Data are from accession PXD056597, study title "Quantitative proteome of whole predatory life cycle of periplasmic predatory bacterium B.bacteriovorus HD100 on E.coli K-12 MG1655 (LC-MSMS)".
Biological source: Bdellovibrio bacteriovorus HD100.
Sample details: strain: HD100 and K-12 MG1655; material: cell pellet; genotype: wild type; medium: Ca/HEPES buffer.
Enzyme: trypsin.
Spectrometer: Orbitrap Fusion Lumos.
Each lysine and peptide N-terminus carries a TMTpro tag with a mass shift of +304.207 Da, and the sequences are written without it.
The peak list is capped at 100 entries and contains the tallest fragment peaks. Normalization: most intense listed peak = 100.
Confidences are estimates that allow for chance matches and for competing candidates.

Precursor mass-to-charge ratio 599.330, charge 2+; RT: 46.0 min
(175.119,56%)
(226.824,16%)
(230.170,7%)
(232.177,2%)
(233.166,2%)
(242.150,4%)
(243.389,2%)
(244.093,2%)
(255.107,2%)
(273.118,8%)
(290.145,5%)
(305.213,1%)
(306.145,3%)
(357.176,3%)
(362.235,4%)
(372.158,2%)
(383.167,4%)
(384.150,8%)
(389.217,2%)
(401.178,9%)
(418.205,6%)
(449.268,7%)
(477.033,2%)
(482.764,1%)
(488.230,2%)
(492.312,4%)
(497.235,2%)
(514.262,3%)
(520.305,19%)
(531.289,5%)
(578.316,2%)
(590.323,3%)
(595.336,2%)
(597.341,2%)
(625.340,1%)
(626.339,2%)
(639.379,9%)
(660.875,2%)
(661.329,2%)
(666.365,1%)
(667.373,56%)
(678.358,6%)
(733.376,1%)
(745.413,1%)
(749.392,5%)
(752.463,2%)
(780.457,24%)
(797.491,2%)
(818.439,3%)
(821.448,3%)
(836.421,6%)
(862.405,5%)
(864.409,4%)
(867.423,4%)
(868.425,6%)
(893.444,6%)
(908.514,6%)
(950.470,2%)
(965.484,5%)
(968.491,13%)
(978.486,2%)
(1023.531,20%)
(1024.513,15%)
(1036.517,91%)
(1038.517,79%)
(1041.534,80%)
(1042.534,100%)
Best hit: GSAFIQDR [almost certain]
Mods: only the fixed ones; Theoretical neutral mass: 1196.6474 Da; Intensity explained: 33%; Source protein: NADH-quinone oxidoreductase subunit H (nuoH, Q6MGN3); Species: Bdellovibrio bacteriovorus; Stretches of unproven order: none
Matched peaks:
* 667.373 = b4
* 175.119 = y1
* 780.457 = b5
* 520.305 = b3
* 401.178 = y3-NH3
* 639.379 = a4
* 273.118 = y2-NH3
* 449.268 = b2
* 836.421 = y7
* 418.205 = y3
* 678.358 = y5
* 908.514 = b6
* 749.392 = y6
* 531.289 = y4
* 290.145 = y2
* 362.235 = b1
* 492.312 = a3
* 590.323 = prec-H2O(2+)
* 306.145 = int. SAF
* 514.262 = y4-NH3
* 357.176 = int. IQD
* 661.329 = y5-NH3
* 389.217 = int. FIQ
* 752.463 = a5
* 305.213 = whole tag